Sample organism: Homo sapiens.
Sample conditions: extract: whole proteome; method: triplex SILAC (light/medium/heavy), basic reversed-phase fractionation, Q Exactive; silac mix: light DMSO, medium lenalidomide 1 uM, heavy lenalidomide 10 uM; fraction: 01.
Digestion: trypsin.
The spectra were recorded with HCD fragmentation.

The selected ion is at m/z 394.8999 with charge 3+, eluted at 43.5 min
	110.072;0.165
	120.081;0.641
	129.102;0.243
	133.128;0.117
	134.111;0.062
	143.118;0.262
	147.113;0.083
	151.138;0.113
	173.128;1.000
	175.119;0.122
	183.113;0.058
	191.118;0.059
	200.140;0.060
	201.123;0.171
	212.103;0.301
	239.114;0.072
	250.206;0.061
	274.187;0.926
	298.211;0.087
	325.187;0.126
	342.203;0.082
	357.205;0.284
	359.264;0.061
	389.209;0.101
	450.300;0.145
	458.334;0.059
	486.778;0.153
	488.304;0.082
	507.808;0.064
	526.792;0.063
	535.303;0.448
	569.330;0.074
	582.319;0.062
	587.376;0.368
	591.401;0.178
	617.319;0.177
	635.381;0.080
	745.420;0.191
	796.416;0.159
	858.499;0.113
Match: LPNLKEVDVR
Estimated confidence: confident
Competing matches: none close
Molecular formula: C52H91N15O16
Precursor error: +0.9 ppm
Explained intensity: 35%
From protein: C-Maf-inducing protein (CMIP, Q8IY22)
Observed mass: 1181.678 Da
Annotated peaks:
- y2, 274.187
- y9++, 535.303
- y9+++, 357.205
- y6, 745.420
- y5, 617.319
- y8++, 486.778
- b3, 325.187
- y1, 175.119
- y7, 858.499
- y3, 389.209
- y9-NH3++, 526.792